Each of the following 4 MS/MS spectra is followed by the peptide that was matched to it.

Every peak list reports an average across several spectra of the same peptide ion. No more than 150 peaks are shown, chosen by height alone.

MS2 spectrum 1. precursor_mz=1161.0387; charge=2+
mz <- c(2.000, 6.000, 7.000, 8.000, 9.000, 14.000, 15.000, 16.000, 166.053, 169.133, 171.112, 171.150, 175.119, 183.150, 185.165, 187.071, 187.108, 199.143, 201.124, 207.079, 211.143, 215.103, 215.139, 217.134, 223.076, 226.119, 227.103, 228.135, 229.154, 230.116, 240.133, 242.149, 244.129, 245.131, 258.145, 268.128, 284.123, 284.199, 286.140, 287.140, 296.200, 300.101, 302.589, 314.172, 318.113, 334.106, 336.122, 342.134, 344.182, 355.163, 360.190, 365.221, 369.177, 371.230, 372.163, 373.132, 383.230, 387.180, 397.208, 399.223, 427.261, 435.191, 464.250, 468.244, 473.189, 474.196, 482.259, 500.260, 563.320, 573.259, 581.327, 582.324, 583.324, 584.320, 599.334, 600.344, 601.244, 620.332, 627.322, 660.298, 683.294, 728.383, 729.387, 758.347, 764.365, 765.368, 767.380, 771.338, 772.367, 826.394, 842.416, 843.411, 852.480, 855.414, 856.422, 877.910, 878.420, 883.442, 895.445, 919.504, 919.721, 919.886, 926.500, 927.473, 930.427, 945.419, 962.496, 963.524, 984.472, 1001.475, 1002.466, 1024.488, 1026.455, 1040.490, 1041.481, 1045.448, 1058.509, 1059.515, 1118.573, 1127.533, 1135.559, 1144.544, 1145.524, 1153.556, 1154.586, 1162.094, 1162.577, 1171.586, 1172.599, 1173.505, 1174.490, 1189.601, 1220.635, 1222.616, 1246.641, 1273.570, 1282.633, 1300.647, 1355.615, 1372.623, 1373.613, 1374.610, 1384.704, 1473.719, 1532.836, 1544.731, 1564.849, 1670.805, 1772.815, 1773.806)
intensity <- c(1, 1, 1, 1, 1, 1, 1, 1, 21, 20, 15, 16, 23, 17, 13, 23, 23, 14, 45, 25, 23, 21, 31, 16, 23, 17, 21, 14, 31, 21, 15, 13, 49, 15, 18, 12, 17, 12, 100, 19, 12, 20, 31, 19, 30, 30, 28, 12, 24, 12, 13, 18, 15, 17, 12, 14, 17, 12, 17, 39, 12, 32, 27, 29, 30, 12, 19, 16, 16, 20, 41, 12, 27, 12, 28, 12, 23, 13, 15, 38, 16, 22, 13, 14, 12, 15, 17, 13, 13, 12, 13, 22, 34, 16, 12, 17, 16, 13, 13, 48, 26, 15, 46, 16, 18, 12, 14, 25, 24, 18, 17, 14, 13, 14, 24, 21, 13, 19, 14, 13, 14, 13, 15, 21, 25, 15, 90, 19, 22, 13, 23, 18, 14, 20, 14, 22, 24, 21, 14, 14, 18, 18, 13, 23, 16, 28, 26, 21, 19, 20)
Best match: EGVITVEDGTGLQDELDVVEGM(ox), probability 99%
Matched intensity: 23%
Ion assignments: 166.05 -> y1; 187.07 -> b2; 223.08 -> y2; 258.15 -> a3; 268.13 -> b3-H2O; 286.14 -> b3; 287.14 -> b3 M+1; 314.17 -> internal DVV; 334.11 -> y3-H2O; 371.23 -> a4; 373.13 -> internal QDE; 399.22 -> b4; 427.26 -> internal LDVV; 473.19 -> internal DELD; 474.20 -> internal DELD M+1; 482.26 -> b5-H2O; 581.33 -> b6-H2O; 582.32 -> b6-H2O M+1; 599.33 -> b6; 600.34 -> b6 M+1; 728.38 -> b7; 729.39 -> b7 M+1; 843.41 -> b8; 1001.48 -> b10; 1002.47 -> b10 M+1; 1040.49 -> b11-H2O; 1058.51 -> b11; 1171.59 -> b12; 1172.60 -> b12 M+1

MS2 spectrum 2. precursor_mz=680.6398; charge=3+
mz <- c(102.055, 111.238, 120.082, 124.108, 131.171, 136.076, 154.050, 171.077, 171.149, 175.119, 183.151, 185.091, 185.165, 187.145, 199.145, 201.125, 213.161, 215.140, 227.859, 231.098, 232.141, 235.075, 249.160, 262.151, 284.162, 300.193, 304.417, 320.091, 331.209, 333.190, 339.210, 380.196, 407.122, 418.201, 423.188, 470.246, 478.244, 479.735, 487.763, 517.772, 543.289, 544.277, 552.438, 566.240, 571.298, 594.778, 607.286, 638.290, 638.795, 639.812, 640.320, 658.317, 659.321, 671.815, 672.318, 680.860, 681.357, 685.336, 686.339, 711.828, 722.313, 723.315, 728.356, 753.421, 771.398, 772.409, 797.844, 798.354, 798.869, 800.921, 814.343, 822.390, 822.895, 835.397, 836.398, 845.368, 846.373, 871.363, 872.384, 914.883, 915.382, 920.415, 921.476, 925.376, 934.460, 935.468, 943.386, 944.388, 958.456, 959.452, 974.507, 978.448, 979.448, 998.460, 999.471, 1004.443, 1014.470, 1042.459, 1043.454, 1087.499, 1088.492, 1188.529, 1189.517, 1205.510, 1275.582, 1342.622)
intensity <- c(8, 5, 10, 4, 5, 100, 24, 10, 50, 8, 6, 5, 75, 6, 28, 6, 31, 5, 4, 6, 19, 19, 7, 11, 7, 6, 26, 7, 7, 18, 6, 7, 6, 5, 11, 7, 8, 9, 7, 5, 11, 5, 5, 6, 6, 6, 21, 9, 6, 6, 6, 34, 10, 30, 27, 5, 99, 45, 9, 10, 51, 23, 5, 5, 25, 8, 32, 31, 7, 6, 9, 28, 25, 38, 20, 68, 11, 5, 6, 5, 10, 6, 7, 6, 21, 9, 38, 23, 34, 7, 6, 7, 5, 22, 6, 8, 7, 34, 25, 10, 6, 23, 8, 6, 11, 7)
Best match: ELHGM(ox)TEEVYLDEM(ox)VGR, probability 99%
Matched intensity: 38%
Ion assignments: 102.06 -> a1; 136.08 -> imm Y; 175.12 -> y1; 215.14 -> a2; 232.14 -> y2; 331.21 -> y3; 380.20 -> b3; 418.20 -> y7^2; 478.24 -> y4; 543.29 -> y5-CH4SO; 566.24 -> b5-H2O; 607.29 -> y5; 658.32 -> y6-CH4SO; 659.32 -> y6-CH4SO M+1; 722.31 -> y6; 723.32 -> y6 M+1; 771.40 -> y7-CH4SO; 772.41 -> y7-CH4SO M+1; 814.34 -> b7; 835.40 -> y7; 836.40 -> y7 M+1; 915.38 -> a8; 925.38 -> b8-H2O; 934.46 -> y8-CH4SO; 935.47 -> y8-CH4SO M+1; 943.39 -> b8; 944.39 -> b8 M+1; 978.45 -> b9-CH4SO; 979.45 -> b9-CH4SO M+1; 998.46 -> y8; 999.47 -> y8 M+1; 1014.47 -> a9; 1042.46 -> b9; 1043.45 -> b9 M+1; 1205.51 -> b10

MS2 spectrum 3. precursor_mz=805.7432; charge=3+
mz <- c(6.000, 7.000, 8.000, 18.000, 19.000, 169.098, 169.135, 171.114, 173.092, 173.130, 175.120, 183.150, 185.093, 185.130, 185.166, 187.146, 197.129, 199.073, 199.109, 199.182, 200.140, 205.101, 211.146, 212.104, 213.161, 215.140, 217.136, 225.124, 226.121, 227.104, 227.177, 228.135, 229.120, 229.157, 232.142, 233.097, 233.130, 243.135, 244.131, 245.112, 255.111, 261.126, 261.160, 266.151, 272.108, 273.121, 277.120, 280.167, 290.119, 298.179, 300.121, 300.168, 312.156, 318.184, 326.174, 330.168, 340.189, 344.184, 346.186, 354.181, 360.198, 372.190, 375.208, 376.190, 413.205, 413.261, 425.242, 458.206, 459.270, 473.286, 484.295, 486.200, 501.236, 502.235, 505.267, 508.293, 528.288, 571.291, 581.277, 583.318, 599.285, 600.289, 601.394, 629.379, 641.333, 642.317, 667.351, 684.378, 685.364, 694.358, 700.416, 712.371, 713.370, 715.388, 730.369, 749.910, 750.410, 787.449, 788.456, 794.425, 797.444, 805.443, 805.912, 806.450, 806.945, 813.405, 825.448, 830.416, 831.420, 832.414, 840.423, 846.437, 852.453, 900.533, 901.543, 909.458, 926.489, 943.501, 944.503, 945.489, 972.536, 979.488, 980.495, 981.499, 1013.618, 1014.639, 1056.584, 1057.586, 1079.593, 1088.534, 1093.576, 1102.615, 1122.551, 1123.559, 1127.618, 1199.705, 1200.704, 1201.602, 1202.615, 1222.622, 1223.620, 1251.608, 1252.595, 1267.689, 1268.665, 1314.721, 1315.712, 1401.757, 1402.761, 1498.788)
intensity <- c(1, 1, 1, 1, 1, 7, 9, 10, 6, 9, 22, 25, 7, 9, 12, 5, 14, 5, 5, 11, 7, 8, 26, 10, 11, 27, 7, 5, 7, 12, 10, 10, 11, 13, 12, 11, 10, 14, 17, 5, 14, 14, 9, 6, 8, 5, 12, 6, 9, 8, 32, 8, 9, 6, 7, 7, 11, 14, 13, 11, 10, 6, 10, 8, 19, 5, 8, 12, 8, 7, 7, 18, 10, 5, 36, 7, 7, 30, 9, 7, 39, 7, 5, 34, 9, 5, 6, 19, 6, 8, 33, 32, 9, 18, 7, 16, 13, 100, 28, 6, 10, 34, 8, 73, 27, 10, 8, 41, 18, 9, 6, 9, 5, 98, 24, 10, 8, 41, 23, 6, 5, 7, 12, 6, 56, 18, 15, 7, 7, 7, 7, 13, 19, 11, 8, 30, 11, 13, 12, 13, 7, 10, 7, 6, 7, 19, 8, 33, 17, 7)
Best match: EISLSEAPNFAEAIIN(deam)NQIQGR, probability 95%
Matched intensity: 15%
Ion assignments: 175.12 -> y1; 215.14 -> a2; 225.12 -> b2-H2O; 232.14 -> y2; 243.14 -> b2; 312.16 -> b3-H2O; 330.17 -> b3; 360.20 -> y3; 425.24 -> b4-H2O; 473.29 -> y4; 715.39 -> y6; 730.37 -> b7; 830.42 -> y7; 831.42 -> y7 M+1; 832.41 -> y7 M+2; 943.50 -> y8; 944.50 -> y8 M+1; 1056.58 -> y9; 1057.59 -> y9 M+1; 1088.53 -> b10; 1127.62 -> y10

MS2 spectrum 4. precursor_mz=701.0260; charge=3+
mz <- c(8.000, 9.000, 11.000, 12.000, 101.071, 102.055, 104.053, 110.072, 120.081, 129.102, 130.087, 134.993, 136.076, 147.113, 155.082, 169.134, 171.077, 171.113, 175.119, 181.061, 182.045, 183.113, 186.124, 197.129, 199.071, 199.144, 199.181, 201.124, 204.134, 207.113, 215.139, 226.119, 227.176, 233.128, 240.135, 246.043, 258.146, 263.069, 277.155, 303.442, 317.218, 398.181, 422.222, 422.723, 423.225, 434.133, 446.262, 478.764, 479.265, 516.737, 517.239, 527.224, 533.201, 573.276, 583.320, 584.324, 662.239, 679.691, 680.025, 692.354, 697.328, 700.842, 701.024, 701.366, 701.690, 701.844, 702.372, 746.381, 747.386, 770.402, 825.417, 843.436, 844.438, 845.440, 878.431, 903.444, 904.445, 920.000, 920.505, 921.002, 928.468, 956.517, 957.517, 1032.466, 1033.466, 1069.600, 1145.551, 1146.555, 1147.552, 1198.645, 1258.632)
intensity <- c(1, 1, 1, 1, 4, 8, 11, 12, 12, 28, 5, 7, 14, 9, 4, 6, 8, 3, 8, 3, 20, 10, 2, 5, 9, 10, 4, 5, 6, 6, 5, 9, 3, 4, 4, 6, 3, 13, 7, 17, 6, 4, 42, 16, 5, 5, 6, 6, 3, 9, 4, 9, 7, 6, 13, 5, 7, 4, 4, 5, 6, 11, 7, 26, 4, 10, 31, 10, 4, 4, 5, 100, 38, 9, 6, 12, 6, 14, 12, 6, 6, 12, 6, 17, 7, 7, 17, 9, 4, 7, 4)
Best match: DM(ox)GNVEKIELLPYHELGK, probability 99%
Matched intensity: 68%
Ion assignments: 102.06 -> imm E; 104.05 -> imm M; 110.07 -> imm H; 129.10 -> y1-H2O; 130.09 -> y1-NH3; 136.08 -> imm Y; 147.11 -> y1; 171.11 -> internal LG; 186.12 -> y2-H2O; 199.07 -> b2-CH4SO; 199.18 -> internal LL-CO; 204.13 -> y2; 227.18 -> internal LL; 240.14 -> internal EK-H2O; 258.15 -> internal EK; 263.07 -> b2; 317.22 -> y3; 398.18 -> internal PYH; 422.22 -> y7^2; 422.72 -> y7^2 M+1; 423.23 -> y7^2 M+2; 434.13 -> b4; 446.26 -> y4; 478.76 -> y8^2; 479.27 -> y8^2 M+1; 516.74 -> b9^2; 517.24 -> b9^2 M+1; 527.22 -> internal PYHE; 533.20 -> b5; 573.28 -> b10^2; 583.32 -> y5; 584.32 -> y5 M+1; 662.24 -> b6; 679.69 -> parent-CH4SO^3; 680.03 -> parent-CH4SO^3 M+1; 697.33 -> internal PYHELG; 701.02 -> parent^3; 746.38 -> y6; 747.39 -> y6 M+1; 825.42 -> y7-H2O; 843.44 -> y7; 844.44 -> y7 M+1; 845.44 -> y7 M+2; 920.00 -> y16^2; 920.51 -> y16^2 M+1; 921.00 -> y16^2 M+2; 956.52 -> y8; 957.52 -> y8 M+1; 1032.47 -> b9; 1033.47 -> b9 M+1; 1069.60 -> y9; 1145.55 -> b10; 1146.56 -> b10 M+1; 1147.55 -> b10 M+2; 1198.65 -> y10; 1258.63 -> b11

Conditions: This one is from Escherichia coli. The fragments were produced by HCD.